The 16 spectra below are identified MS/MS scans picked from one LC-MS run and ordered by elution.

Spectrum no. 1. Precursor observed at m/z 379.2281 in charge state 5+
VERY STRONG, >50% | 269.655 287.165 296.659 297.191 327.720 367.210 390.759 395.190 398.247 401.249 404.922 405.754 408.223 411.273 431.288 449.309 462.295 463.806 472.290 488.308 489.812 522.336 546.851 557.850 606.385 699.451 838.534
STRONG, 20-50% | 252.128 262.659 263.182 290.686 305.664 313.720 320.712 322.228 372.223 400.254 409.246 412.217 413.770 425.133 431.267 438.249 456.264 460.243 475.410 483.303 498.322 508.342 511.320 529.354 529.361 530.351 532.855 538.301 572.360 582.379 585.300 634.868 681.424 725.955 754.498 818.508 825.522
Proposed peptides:
#1 PEPAKSAPAPKKGSKKAVT [90%]
Modified residues: none
Molecular formula: C84H146N24O25
Peak identities:
* 296.659 = b6-H2O++
* 305.664 = b6++
* 395.190 = b4
* 400.254 = y4-H2O
* 401.249 = y8-NH3++
* 522.336 = y10++
* 557.850 = y11++
* 606.385 = y12++
* 818.508 = y8

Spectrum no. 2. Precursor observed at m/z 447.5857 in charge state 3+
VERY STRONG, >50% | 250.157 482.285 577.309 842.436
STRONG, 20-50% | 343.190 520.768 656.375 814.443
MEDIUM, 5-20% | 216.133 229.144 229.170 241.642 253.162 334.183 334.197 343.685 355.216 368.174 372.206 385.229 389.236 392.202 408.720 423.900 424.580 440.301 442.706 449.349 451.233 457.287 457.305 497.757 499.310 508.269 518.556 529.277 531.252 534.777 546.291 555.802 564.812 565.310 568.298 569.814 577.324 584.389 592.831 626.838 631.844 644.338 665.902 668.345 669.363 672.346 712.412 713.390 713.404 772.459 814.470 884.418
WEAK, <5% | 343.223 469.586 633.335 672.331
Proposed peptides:
#1 AVLRTDGEPRAR [90%]
Modified residues: none
Molecular formula: C55H97N21O18
Protein match: Cholecystokinin (Cck, P09240)
Taxon: Mus musculus
Peak identities:
* 241.642 = y4-NH3++
* 250.157 = y4++
* 334.183 = y6-H2O++
* 343.190 = y6++
* 385.229 = y3-NH3
* 440.301 = b4
* 451.233 = y8++
* 482.285 = y4-NH3
* 499.310 = y4
* 520.768 = y9-NH3++
* 529.277 = y9++
* 577.309 = y10-NH3++
* 626.838 = y11-NH3++
* 656.375 = b6
* 668.345 = y6-NH3
* 713.390 = b7
* 814.443 = a8
* 842.436 = b8
* 884.418 = y8-NH3

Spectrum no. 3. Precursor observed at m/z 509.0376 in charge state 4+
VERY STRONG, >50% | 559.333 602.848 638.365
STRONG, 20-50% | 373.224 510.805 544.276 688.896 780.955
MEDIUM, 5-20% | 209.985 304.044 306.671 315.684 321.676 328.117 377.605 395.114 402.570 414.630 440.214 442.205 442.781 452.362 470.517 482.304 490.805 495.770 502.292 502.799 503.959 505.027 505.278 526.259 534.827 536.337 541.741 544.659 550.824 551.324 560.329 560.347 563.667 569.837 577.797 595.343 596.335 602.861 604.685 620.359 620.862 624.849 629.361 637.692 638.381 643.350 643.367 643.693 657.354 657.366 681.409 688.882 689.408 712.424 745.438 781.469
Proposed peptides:
#1 SQEKALTASPPAARRSLLH [99%]
Modified residues: none
Molecular formula: C87H149N29O27
Protein match: SH3 and multiple ankyrin repeat domains protein 1 (Shank1, D3YZU1)
Taxon: Mus musculus
Peak identities:
* 328.117 = b3-NH3
* 373.224 = y10+++
* 502.292 = y9-NH3++
* 510.805 = y9++
* 526.259 = b5-H2O
* 544.276 = b5
* 550.824 = y10-NH3++
* 551.324 = y10-NH3++ 13C
* 559.333 = y10++
* 563.667 = y16+++
* 602.848 = y11++
* 629.361 = y12-H2O++
* 638.365 = y12++
* 657.354 = b6
* 688.896 = y13++
* 745.438 = y14++
* 780.955 = y15++
* 781.469 = y6

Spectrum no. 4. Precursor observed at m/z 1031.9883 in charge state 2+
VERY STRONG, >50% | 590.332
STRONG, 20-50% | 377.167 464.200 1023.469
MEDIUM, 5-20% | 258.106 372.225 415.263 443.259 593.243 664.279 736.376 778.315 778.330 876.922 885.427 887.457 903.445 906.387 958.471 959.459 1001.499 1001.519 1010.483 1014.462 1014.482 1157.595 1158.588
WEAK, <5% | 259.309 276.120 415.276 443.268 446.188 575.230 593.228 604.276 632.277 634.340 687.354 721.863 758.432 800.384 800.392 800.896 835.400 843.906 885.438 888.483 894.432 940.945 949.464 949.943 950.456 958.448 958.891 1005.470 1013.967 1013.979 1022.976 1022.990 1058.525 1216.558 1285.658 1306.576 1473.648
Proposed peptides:
#1 KGSVAFPAENGVQNAESTQE [99%]
Modified residues: none
Molecular formula: C86H135N25O34
Protein match: Pro-MCH (Pmch, P56942)
Taxon: Mus musculus
Peak identities:
* 258.106 = y2-H2O
* 276.120 = y2
* 372.225 = b4
* 377.167 = y3
* 443.259 = b5
* 446.188 = y4-H2O
* 464.200 = y4
* 575.230 = y5-H2O
* 590.332 = b6
* 593.243 = y5
* 664.279 = y6
* 758.432 = b8
* 778.315 = y7
* 800.392 = b16++
* 800.896 = b16++ 13C
* 835.400 = b17-NH3++
* 843.906 = b17++
* 885.427 = b18-H2O++
* 887.457 = b9
* 894.432 = b18++
* 906.387 = y8
* 949.464 = b19-H2O++
* 949.943 = b19-NH3++
* 958.471 = b19++
* 1001.499 = b10
* 1022.976 = prec-H2O++
* 1023.469 = prec-NH3++
* 1058.525 = b11
* 1157.595 = b12
* 1285.658 = b13
* 1473.648 = y14

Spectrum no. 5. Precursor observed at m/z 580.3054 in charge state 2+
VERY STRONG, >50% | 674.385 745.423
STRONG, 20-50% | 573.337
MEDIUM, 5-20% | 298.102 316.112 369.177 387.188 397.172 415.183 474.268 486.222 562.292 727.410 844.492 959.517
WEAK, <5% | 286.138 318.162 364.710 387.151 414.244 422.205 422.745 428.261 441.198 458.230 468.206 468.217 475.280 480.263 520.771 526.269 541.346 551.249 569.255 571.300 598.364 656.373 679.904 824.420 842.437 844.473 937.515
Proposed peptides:
#1 EADVATVRLGE [99%]
Modified residues: none
Molecular formula: C48H82N14O19
Protein match: Secretogranin-1 (Chgb, P16014)
Taxon: Mus musculus
Peak identities:
* 286.138 = internal-ADV
* 298.102 = b3-H2O
* 316.112 = b3
* 387.188 = a4
* 397.172 = b4-H2O
* 415.183 = b4
* 422.745 = y8++
* 428.261 = internal-ATVR
* 468.206 = b5-H2O
* 474.268 = y4
* 480.263 = y9++
* 486.222 = b5
* 569.255 = b6-H2O
* 571.300 = prec-H2O++
* 573.337 = y5
* 656.373 = y6-H2O
* 674.385 = y6
* 727.410 = y7-H2O
* 745.423 = y7
* 824.420 = b8-H2O
* 842.437 = b8
* 844.492 = y8
* 937.515 = b9-H2O
* 959.517 = y9

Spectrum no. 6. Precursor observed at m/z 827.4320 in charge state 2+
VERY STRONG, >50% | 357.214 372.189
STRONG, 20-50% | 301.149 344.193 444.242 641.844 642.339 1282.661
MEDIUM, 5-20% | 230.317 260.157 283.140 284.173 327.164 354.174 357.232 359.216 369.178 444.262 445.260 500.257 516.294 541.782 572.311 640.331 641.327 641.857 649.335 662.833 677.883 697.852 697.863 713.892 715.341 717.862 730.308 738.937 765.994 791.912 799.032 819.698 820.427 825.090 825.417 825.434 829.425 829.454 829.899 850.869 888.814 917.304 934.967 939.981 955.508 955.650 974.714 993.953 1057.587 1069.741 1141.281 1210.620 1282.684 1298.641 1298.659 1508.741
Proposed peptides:
#1 ASAAAPEARSGLGASPLQ [90%]
Modified residues: none
Molecular formula: C69H116N22O25
Protein match: AMP deaminase 2 (Ampd2, Q9DBT5)
Taxon: Mus musculus
Peak identities:
* 260.157 = y2
* 283.140 = b4-H2O
* 301.149 = b4
* 344.193 = a5
* 354.174 = b5-H2O
* 357.214 = y3
* 369.178 = internal-AAPE
* 372.189 = b5
* 444.242 = y4
* 541.782 = b12++
* 572.311 = y6
* 640.331 = b15-H2O++
* 641.844 = y13++
* 649.335 = b15++
* 697.852 = b16++
* 791.912 = y17++
* 825.417 = b9
* 829.454 = y9
* 1210.620 = b14
* 1282.684 = y13

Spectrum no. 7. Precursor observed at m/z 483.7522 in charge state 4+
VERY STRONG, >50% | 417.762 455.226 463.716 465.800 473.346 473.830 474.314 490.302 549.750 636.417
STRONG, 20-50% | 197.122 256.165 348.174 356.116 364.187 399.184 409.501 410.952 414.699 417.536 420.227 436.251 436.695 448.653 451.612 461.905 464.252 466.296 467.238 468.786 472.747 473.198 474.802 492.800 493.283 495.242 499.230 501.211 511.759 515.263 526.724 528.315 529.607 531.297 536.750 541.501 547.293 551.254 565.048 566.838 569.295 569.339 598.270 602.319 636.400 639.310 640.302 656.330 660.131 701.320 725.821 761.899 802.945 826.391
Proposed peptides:
#1 PPPYHTFEEPTYVKVK [90%]
Modified residues: none
Molecular formula: C93H134N20O25
Peak identities:
* 417.762 = y7++
* 455.226 = b4
* 473.346 = y4
* 549.750 = b9++
* 598.270 = b10++
* 636.400 = y5

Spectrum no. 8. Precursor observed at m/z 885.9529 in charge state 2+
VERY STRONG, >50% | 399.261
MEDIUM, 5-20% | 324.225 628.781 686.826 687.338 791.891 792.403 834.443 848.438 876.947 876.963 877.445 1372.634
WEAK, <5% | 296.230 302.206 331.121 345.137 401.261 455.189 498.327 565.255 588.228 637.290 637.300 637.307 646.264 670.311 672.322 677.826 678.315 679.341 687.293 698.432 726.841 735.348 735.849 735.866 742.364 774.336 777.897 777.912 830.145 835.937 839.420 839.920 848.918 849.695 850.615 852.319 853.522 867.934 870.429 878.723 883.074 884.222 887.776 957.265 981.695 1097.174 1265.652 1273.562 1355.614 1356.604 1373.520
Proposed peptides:
#1 QESQDVSGSRQAVPLIG [99%]
Modified residues: none
Molecular formula: C73H123N23O28
Protein match: Cyclin-dependent kinase inhibitor 1B (Cdkn1b, P46414)
Taxon: Mus musculus
Peak identities:
* 302.206 = y3
* 324.225 = internal-PLI
* 345.137 = b3
* 399.261 = y4
* 455.189 = b4-H2O
* 498.327 = y5
* 588.228 = b5
* 628.781 = b12-NH3++
* 637.290 = b12++
* 677.826 = b13-H2O++
* 678.315 = b13-NH3++
* 686.826 = b13++
* 687.293 = b6
* 726.841 = b14-NH3++
* 735.348 = b14++
* 774.336 = b7
* 791.891 = b15++
* 839.420 = b16-H2O++
* 839.920 = b16-NH3++
* 848.438 = b16++
* 853.522 = y8
* 876.947 = prec-H2O++
* 877.445 = prec-NH3++
* 1273.562 = b12
* 1355.614 = b13-NH3
* 1372.634 = b13

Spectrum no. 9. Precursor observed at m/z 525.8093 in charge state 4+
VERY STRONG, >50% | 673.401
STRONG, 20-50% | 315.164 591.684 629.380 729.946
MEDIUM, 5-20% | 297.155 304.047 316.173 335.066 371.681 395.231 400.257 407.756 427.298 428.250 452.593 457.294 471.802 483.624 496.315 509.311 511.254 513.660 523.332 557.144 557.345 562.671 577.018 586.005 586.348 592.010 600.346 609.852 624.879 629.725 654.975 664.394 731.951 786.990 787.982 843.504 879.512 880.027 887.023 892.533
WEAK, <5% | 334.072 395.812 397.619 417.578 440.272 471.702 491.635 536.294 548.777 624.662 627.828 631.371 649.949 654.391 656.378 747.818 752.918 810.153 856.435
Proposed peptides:
#1 DVLSNLIPKEQARIKTFK [99%]
Modified residues: none
Molecular formula: C95H162N26O27
Protein match: Citrate synthase, mitochondrial (Cs, Q9CZU6)
Taxon: Mus musculus
Peak identities:
* 395.231 = y3
* 428.250 = internal-LSNL
* 496.315 = y8++
* 511.254 = b5-H2O
* 523.332 = y4
* 562.671 = y14+++
* 591.684 = y15+++
* 624.879 = y10++
* 629.380 = y16+++
* 664.394 = y11-H2O++
* 673.401 = y11++
* 729.946 = y12++
* 843.504 = y14++
* 887.023 = y15++

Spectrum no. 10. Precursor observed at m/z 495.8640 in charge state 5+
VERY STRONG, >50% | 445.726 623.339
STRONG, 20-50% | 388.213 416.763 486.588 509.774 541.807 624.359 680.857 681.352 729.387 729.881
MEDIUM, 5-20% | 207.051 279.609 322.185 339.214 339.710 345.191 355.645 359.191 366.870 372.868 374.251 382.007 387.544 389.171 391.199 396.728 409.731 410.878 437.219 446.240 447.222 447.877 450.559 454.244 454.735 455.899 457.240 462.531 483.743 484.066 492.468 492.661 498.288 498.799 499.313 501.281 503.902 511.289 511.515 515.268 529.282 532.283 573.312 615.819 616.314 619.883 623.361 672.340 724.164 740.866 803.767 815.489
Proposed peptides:
#1 RSLRFDDKPDYSYLRQLFR [99%]
Modified residues: none
Molecular formula: C112H171N33O31
Peak identities:
* 322.185 = y2
* 339.214 = b3-H2O
* 388.213 = b6++
* 410.878 = b10+++
* 416.763 = y6++
* 437.219 = b7-NH3++
* 445.726 = b7++
* 454.244 = y10+++
* 486.588 = y11+++
* 492.468 = prec-NH3^5
* 498.288 = y7++
* 509.774 = b8++
* 529.282 = y12+++
* 532.283 = internal-LRFD
* 541.807 = y8++
* 615.819 = b10++
* 623.339 = y9++
* 672.340 = y10-NH3++
* 680.857 = y10++
* 681.352 = y10++ 13C
* 729.387 = y11++
* 740.866 = b12++
* 815.489 = y6-NH3

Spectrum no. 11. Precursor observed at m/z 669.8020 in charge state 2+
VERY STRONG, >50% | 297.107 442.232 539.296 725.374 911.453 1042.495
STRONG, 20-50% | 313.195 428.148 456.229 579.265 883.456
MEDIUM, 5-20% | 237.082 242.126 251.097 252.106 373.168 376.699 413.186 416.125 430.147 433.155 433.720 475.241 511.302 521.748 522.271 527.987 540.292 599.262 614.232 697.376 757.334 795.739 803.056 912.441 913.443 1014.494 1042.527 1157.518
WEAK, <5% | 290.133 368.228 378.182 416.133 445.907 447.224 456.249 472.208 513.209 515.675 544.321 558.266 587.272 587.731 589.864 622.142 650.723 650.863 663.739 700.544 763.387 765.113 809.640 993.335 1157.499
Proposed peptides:
#1 VGRPEWWMDY [99%]
Modified residues: none
Molecular formula: C63H83N15O16S
Protein match: Proenkephalin-A (Penk, P22005)
Taxon: Mus musculus
Peak identities:
* 297.107 = y2
* 313.195 = b3
* 373.168 = internal-WW
* 428.148 = y3
* 433.155 = internal-WMD
* 447.224 = b7-H2O++
* 456.229 = b7++
* 511.302 = a5
* 521.748 = b8++
* 522.271 = b5-NH3
* 539.296 = b5
* 579.265 = b9++
* 599.262 = internal-PEWW
* 614.232 = y4
* 697.376 = a6
* 725.374 = b6
* 883.456 = a7
* 911.453 = b7
* 1014.494 = a8
* 1042.495 = b8
* 1157.518 = b9

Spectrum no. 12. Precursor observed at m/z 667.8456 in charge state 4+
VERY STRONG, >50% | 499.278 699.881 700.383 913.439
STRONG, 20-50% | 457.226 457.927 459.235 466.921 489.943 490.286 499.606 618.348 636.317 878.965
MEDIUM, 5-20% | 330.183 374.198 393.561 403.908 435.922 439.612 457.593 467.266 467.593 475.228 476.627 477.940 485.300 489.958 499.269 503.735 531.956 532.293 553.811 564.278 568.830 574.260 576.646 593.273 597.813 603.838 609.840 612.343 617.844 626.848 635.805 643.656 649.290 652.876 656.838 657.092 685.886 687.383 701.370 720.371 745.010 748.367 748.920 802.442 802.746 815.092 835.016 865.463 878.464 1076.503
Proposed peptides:
#1 TGKSPRKSVFFYPPYPDEIHGVF [90%]
Modified residues: none
Molecular formula: C128H182N30O33
Protein match: Arylsulfatase A (Arsa, P50428)
Taxon: Mus musculus
Peak identities:
* 374.198 = b4
* 457.226 = y8++
* 459.235 = y4
* 466.921 = b12+++
* 499.278 = b13+++
* 609.840 = b11-NH3++
* 618.348 = b11++
* 635.805 = y11++
* 649.290 = internal-PDEIHG
* 699.881 = b12++
* 700.383 = b12++ 13C
* 701.370 = y6
* 878.464 = b15++
* 878.965 = b15++ 13C
* 913.439 = y8
* 1076.503 = y9

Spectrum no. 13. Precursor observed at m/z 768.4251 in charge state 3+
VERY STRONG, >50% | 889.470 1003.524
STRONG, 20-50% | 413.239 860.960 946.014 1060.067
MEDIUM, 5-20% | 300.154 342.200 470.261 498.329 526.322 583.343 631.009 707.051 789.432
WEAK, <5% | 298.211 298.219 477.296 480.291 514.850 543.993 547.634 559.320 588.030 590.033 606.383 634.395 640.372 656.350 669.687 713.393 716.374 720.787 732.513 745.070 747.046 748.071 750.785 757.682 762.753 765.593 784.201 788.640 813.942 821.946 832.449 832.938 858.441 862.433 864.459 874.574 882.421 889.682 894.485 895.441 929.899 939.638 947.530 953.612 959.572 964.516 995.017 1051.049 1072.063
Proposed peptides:
#1 ALLDLGGSPNYKDRRGLTPLF [90%]
Modified residues: none
Molecular formula: C104H167N29O30
Protein match: SH3 and multiple ankyrin repeat domains protein 1 (Shank1, D3YZU1)
Taxon: Mus musculus
Peak identities:
* 298.211 = b3
* 342.200 = internal-LLD
* 413.239 = b4
* 480.291 = y8++
* 498.329 = a5
* 526.322 = b5
* 583.343 = b6
* 640.372 = b7
* 707.051 = y19+++
* 762.753 = prec-NH3+++
* 832.449 = y14++
* 860.960 = y15++
* 889.470 = y16++
* 946.014 = y17++
* 959.572 = y8
* 964.516 = b18++
* 995.017 = y18-NH3++
* 1003.524 = y18++
* 1060.067 = y19++

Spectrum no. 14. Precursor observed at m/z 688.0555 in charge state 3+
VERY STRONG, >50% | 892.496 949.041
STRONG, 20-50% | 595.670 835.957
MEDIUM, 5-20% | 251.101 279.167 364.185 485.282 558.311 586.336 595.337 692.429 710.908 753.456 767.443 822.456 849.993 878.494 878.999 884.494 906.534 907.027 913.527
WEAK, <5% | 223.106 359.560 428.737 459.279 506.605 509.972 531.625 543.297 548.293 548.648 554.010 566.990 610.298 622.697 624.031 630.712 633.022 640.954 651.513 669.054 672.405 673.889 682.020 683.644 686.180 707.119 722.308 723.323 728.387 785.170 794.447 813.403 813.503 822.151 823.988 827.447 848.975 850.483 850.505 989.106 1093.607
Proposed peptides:
#1 SYLLKNHLDYRPVALLF [90%]
Modified residues: none
Molecular formula: C99H152N24O24
Protein match: Phosphatidylinositol 3,4,5-trisphosphate 3-phosphatase and dual-specificity protein phosphatase PTEN (Pten, O08586)
Taxon: Mus musculus
Peak identities:
* 223.106 = a2
* 251.101 = b2
* 279.167 = y2
* 364.185 = b3
* 428.737 = b7++
* 485.282 = b8++
* 595.337 = y10-NH3++
* 827.447 = b14-NH3++
* 835.957 = b14++
* 849.993 = y14++
* 892.496 = b15++
* 906.534 = y15++
* 949.041 = b16++
* 1093.607 = y9

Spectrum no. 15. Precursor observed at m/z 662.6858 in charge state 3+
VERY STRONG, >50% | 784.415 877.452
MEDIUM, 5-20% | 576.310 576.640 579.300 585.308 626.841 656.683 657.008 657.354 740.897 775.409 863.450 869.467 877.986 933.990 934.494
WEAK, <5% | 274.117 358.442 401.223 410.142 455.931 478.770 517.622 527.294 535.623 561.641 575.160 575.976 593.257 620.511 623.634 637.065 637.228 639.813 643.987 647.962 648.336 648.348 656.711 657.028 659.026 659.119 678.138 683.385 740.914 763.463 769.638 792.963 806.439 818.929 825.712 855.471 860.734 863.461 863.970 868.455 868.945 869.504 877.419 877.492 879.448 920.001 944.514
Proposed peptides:
#1 DLQRVRGDLGAALDSWIT [90%]
Modified residues: none
Molecular formula: C86H140N26O28
Protein match: Pro-thyrotropin-releasing hormone (Trh, Q62361)
Taxon: Mus musculus
Peak identities:
* 274.117 = internal-SW
* 527.294 = b9++
* 626.841 = b12++
* 656.683 = prec-H2O+++
* 657.008 = prec-NH3+++
* 683.385 = b13++
* 740.897 = b14++
* 775.409 = b15-H2O++
* 784.415 = b15++
* 806.439 = y15-H2O++
* 868.455 = b16-H2O++
* 868.945 = b16-NH3++
* 877.452 = b16++
* 933.990 = b17++
* 934.494 = b17++ 13C

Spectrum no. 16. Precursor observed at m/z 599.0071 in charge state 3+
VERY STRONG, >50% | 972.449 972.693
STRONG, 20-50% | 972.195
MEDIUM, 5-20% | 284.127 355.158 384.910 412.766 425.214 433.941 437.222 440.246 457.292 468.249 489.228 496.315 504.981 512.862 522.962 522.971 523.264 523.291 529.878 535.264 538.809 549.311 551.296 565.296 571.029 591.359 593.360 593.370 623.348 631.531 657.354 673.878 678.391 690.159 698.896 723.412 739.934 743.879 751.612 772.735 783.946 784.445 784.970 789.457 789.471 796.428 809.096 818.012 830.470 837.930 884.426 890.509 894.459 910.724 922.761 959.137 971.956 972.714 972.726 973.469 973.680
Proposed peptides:
#1 PLPGAELVQTPLQLYR [90%]
Modified residues: none
Molecular formula: C83H135N21O23
Protein match: LYR motif-containing protein 9 (Lyrm9, Q3UN90)
Taxon: Mus musculus
Peak identities:
* 565.296 = b6
* 678.391 = b7
* 783.946 = y14-H2O++
* 784.445 = y14-H2O++ 13C
* 789.457 = y6
* 890.509 = y7

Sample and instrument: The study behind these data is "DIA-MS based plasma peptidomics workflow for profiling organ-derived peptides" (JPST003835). Sample organism: Mus musculus. Recorded for this sample: material: cerebellum; extract: endogenous peptide extract. Enzyme field: none; sample not digested. Run on timsTOF HT.